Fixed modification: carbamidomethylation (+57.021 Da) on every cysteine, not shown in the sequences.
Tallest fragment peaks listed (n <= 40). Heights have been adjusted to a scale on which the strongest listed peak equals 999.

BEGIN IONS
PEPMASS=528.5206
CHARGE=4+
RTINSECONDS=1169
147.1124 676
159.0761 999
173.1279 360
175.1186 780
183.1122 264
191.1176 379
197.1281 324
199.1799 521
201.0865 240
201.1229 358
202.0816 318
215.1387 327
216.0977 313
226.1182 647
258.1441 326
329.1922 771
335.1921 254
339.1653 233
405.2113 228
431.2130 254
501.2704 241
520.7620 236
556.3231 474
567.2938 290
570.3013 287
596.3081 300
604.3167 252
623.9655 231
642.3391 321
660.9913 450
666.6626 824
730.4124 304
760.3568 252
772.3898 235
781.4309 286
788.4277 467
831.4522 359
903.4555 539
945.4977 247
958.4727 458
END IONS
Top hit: LGLRPQYNEHDAEVRGEK
Assignment confidence: high
Calculated mass: 2110.0556 Da; Mass error: -1.1 ppm; Cleavages seen: 5 of 17; Protein match: Carnitine o-acetyltransferase (CAT2, B7G5X2); Taxon: Phaeodactylum tricornutum
Fragment matches: 147.1124 = y1, 258.1441 = y2-H2O, 520.7620 = y9^2, 596.3081 = b10-NH3^2, 666.6626 = y17^3, 788.4277 = y7, 903.4555 = y8

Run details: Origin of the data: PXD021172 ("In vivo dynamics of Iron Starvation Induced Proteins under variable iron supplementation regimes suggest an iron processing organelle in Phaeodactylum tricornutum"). Derived from Phaeodactylum tricornutum. Sample details: material: cells. Proteins were digested with trypsin. Data acquired on Q Exactive Plus.